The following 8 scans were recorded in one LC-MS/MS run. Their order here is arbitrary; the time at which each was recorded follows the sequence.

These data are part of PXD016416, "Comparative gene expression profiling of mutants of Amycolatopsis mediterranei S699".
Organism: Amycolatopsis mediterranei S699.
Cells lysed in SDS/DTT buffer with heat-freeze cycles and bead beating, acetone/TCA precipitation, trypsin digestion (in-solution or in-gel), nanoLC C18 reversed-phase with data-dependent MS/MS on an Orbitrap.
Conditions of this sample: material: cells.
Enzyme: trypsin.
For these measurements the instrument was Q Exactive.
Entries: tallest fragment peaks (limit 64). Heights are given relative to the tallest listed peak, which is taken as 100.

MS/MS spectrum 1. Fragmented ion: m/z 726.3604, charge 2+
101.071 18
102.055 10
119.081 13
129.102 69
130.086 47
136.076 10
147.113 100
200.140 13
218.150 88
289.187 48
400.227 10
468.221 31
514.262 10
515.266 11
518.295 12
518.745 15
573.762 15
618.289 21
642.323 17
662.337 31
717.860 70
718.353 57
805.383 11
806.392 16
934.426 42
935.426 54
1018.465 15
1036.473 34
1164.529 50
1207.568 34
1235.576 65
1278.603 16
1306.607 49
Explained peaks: 147.11 [y1] | 218.15 [y2] | 289.19 [y3] | 518.30 [y5] | 514.26 [b4] | 642.32 [b5] | 805.38 [b6] | 934.43 [b7] | 129.10 [y1-18] | 130.09 [y1-17] | 200.14 [y2-18] | 573.76 [b9-17^2] | 102.06 [a1] | 101.07 [imm. Q] | 136.08 [imm. Y]
Peptide call: ERVEQYETQAAK (confident, 99%)
RT: 25.4 min

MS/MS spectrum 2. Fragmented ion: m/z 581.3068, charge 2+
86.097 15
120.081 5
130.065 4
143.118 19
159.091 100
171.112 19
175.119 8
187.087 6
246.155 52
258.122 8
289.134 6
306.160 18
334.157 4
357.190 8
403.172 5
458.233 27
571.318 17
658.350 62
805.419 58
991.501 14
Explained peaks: 175.12 [y1] | 246.16 [y2] | 458.23 [y4] | 571.32 [y5] | 658.35 [y6] | 805.42 [y7] | 991.50 [y8] | 171.11 [b2] | 357.19 [b3] | 143.12 [a2] | 258.12 [internal AW] | 306.16 [internal WF-28] | 334.16 [internal WF] | 86.10 [imm. L/I] | 120.08 [imm. F] | 159.09 [imm. W]
Peptide call: VAWFSLPDAR (confident, 99%)
RT: 49.8 min

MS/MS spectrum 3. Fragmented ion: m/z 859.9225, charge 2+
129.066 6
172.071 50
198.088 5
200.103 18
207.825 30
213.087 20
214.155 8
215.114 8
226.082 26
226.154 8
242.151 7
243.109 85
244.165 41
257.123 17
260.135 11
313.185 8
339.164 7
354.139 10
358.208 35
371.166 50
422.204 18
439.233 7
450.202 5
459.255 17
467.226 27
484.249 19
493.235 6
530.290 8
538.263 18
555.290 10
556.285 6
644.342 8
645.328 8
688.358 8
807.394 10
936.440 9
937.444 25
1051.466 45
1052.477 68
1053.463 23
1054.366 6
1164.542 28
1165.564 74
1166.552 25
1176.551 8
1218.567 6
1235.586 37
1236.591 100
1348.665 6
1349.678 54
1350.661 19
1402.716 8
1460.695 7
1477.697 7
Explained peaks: 244.17 [y2] | 358.21 [y3] | 459.26 [y4] | 530.29 [y5] | 644.34 [y6] | 807.39 [y7] | 936.44 [y8] | 1051.47 [y9] | 1164.54 [y10] | 1235.59 [y11] | 1348.67 [y12] | 172.07 [b2] | 243.11 [b3] | 371.17 [b4] | 484.25 [b5] | 555.29 [b6] | 226.15 [y2-18] | 1218.57 [y11-17] | 226.08 [b3-17] | 354.14 [b4-17] | 467.23 [b5-17] | 538.26 [b6-17] | 215.11 [a3] | 129.07 [internal GA] | 200.10 [internal AQ] | 214.16 [internal QL-28] | 242.15 [internal QL] | 257.12 [internal GAQ] | 313.19 [internal AQL]
Peptide call: NGAQLAIDEYNATNPK (confident, 99%)
RT: 38.3 min

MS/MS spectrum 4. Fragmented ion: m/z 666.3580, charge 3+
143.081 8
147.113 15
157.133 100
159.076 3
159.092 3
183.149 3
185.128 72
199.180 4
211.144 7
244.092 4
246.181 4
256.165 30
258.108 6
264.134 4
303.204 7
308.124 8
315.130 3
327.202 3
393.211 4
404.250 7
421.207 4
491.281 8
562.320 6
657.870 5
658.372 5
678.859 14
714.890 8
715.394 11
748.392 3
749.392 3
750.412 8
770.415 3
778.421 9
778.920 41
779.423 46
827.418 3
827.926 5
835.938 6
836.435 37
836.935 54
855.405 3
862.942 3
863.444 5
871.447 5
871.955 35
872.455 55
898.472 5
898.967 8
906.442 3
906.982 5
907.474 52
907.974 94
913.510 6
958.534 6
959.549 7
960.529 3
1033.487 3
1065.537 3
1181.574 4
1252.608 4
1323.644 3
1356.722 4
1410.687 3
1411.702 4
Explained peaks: 147.11 [y1] | 246.18 [y2] | 303.20 [y3] | 404.25 [y4] | 491.28 [y5] | 562.32 [y6] | 748.39 [y7] | 958.53 [y9] | 778.42 [y15^2] | 835.94 [y16^2] | 871.45 [y17^2] | 185.13 [b2] | 256.17 [b3] | 327.20 [b4] | 827.42 [y16-17^2] | 862.94 [y17-17^2] | 157.13 [a2] | 244.09 [internal ADG] | 258.11 [internal AAD] | 315.13 [internal AADG] | 159.09 [imm. W] | 827.93 [y16-17^2+i] | 863.44 [y17-17^2+i]
Peptide call: ALAADGANAQRPLWASTGVK (confident, 98%)
RT: 38.7 min

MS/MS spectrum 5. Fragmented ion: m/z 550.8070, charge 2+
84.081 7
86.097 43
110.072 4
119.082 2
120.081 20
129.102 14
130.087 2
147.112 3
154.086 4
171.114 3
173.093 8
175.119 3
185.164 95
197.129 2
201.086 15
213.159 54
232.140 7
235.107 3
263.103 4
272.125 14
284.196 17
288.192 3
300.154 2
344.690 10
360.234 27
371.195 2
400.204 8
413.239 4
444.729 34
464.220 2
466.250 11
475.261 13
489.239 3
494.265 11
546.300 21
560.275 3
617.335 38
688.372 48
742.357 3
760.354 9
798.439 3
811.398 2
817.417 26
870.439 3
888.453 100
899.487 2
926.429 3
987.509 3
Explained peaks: 147.11 [y1] | 360.23 [y3] | 475.26 [y4] | 546.30 [y5] | 617.34 [y6] | 688.37 [y7] | 344.69 [y7^2] | 817.42 [y8] | 888.45 [y9] | 444.73 [y9^2] | 494.27 [y10^2] | 213.16 [b2] | 284.20 [b3] | 413.24 [b4] | 129.10 [y1-18] | 130.09 [y1-17] | 400.20 [y8-18^2] | 870.44 [y9-18] | 185.16 [a2] | 171.11 [internal VA] | 173.09 [internal AE-28] | 201.09 [internal AE] | 272.13 [internal AEA] | 300.15 [internal VAE] | 84.08 [imm. K-17] | 86.10 [imm. L/I]
Peptide call: LVAEAAADGRK (confident, 99%)
RT: 23.2 min

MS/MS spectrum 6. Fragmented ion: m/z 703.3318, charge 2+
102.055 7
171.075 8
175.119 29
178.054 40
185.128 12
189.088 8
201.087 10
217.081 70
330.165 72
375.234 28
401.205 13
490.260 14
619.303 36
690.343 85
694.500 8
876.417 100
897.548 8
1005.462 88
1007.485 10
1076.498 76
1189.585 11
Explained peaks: 175.12 [y1] | 375.23 [y3] | 490.26 [y4] | 619.30 [y5] | 690.34 [y6] | 876.42 [y7] | 1005.46 [y8] | 1076.50 [y9] | 1189.59 [y10] | 217.08 [b2] | 330.17 [b3] | 401.21 [b4] | 189.09 [a2] | 185.13 [internal LA] | 201.09 [internal AE] | 102.06 [imm. E]
Peptide call: TDLAEWAEDTVR (confident, 99%)
RT: 48.1 min

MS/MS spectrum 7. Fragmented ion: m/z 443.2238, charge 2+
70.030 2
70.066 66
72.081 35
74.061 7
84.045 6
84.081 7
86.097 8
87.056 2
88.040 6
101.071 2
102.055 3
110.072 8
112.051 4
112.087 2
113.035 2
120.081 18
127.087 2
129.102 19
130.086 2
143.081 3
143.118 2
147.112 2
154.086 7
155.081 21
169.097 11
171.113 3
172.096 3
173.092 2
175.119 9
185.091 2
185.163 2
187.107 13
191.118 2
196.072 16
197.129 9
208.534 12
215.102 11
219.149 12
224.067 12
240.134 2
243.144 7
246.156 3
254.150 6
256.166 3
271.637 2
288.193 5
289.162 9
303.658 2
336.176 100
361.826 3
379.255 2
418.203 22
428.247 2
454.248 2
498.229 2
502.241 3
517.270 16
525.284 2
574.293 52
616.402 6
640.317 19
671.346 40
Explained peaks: 175.12 [y1] | 289.16 [y3] | 418.20 [y4] | 517.27 [y5] | 574.29 [y6] | 671.35 [y7] | 336.18 [y7^2] | 215.10 [b2] | 187.11 [a2] | 127.09 [internal PG-28] | 155.08 [internal PG] | 254.15 [internal PGV] | 70.07 [imm. P] | 72.08 [imm. V] | 84.05 [imm. E-18] | 88.04 [imm. D] | 102.06 [imm. E] | 112.09 [imm. R-17]
Peptide call: VDPGVEGGR (confident, 99%)
RT: 23.2 min

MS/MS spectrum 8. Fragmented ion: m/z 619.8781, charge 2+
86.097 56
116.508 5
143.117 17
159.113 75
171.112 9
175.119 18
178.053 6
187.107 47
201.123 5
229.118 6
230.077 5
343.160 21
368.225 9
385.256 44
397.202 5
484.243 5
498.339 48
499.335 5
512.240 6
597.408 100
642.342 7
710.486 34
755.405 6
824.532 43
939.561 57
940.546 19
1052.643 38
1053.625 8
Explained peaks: 175.12 [y1] | 385.26 [y3] | 498.34 [y4] | 597.41 [y5] | 710.49 [y6] | 824.53 [y7] | 939.56 [y8] | 1052.64 [y9] | 187.11 [b2] | 642.34 [b6] | 368.23 [y3-17] | 397.20 [b4-18] | 512.24 [b5-17] | 159.11 [a2] | 201.12 [internal LD-28] | 229.12 [internal LD] | 230.08 [internal DN] | 343.16 [internal LDN] | 86.10 [imm. L/I]
Peptide call: SVLDNIVLPLR (confident, 99%)
RT: 52.7 min